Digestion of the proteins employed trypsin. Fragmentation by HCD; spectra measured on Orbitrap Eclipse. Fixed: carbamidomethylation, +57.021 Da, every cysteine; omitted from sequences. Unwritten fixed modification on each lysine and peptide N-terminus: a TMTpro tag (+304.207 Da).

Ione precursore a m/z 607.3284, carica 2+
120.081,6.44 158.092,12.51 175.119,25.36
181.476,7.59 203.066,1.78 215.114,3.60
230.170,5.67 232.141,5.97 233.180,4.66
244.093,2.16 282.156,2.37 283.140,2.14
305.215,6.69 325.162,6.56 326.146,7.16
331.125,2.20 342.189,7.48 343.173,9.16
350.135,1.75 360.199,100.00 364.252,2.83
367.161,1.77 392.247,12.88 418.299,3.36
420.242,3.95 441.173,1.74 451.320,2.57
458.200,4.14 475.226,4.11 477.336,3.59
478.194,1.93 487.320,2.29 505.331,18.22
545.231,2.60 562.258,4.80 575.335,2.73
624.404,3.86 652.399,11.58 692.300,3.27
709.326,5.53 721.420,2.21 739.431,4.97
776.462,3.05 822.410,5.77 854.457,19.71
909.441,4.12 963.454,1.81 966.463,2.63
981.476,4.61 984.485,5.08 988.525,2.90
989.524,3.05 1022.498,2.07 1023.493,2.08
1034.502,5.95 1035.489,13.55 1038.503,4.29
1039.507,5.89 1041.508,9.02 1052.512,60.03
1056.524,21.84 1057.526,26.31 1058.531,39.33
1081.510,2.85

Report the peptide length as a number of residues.
A total of 8 residues.

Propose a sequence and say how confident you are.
{"SLFSDQGR": "99%"}

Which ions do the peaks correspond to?
175.119 → y1
232.141 → y2
360.199 → y3
475.226 → y4
562.258 → y5
709.326 → y6
822.410 → y7
392.247 → b1
505.331 → b2
652.399 → b3
739.431 → b4
854.457 → b5
158.092 → y1-NH3
215.114 → y2-NH3
342.189 → y3-H2O
343.173 → y3-NH3
458.200 → y4-NH3
545.231 → y5-NH3
692.300 → y6-NH3
487.320 → b2-H2O
721.420 → b4-H2O
364.252 → a1
477.336 → a2
624.404 → a3
203.066 → int SD
244.093 → int DQ
331.125 → int SDQ
350.135 → int FSD
478.194 → int FSDQ
120.081 → imm F
305.215 → tag ion

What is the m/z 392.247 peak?
The ion at m/z 392.247 is b1, corresponding to the first residue (S), charge 1+.

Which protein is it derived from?
Histamine N-methyltransferase (Hnmt, Q91VF2, Mus musculus), residues 7 to 14.

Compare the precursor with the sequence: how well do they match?
The calculated m/z equals 607.3284; accordingly, the error equals -0.1 ppm.

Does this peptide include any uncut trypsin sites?
No missed cleavages.